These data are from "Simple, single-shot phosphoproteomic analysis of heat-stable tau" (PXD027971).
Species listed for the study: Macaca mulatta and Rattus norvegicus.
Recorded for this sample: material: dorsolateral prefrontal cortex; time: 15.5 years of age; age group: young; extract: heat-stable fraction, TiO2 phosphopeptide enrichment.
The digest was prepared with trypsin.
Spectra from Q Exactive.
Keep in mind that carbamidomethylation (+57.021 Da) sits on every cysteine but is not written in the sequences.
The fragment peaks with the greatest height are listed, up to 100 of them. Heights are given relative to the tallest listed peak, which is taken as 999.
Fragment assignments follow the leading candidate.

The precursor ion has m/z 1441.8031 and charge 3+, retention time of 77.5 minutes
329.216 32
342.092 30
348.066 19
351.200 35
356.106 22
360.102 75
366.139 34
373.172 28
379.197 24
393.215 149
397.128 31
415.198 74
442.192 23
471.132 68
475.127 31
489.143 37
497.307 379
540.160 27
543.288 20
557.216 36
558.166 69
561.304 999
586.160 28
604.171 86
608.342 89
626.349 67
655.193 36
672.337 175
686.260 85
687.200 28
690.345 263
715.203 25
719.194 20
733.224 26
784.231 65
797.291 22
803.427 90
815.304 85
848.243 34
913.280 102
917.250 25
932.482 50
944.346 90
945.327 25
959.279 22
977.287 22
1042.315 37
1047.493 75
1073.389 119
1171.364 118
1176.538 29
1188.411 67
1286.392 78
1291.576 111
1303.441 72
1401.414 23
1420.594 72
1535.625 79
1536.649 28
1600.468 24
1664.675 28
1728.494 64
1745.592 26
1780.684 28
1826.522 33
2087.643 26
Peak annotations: y3+ +VM[+15.9949]K (393.215), y5+ +PA (561.304), y6+ +E (690.345), y7+ +I (803.427), y8+ +E (932.482), y9+ +D (1047.493), y10+ +E (1176.538), y11+ +D (1291.576), y12+ +E (1420.594), y13+ +D (1535.625), y14+ +E (1664.675), b3+ +KED (373.172), b4+ +S[+79.9663] (540.160), b5+ +D (655.193), b6+ +E (784.231), b7+ +E (913.280), b8+ +E (1042.315), b9+ +E (1171.364), b10+ +D (1286.392), b11+ +D (1401.414), b14+ +S[+79.9663]EE (1826.522), y3-CH4SO+ (329.216), y5-CH4SO+ (497.307), y6-CH4SO+ (626.349), y6-H2O+ (672.337), b4-H3PO4+ (442.192), b5-H3PO4+ (557.216), b6-H3PO4+ (686.260), b7-H3PO4+ (815.304), b8-H3PO4+ (944.346), b9-H3PO4+ (1073.389), b10-H3PO4+ (1188.411), b11-H3PO4+ (1303.441), b14-H3PO4+ (1728.494), b17-H3PO4+ (2087.643), int EDD-H2O (342.092), int EDD (360.102), int PAVM[+15.9949] (415.198), int DDED (475.127), int EEDD (489.143)
First choice: KEDS[+79.9663]DEEEEDDS[+79.9663]EEDDEDDEDEDEDEDEIEPAVM[+15.9949]K, 99%
Calculated mass: 4322.3946 Da
Share of listed intensity explained: 82%
Cleavages seen: 21 of 34
Neutral mass: 4322.387 Da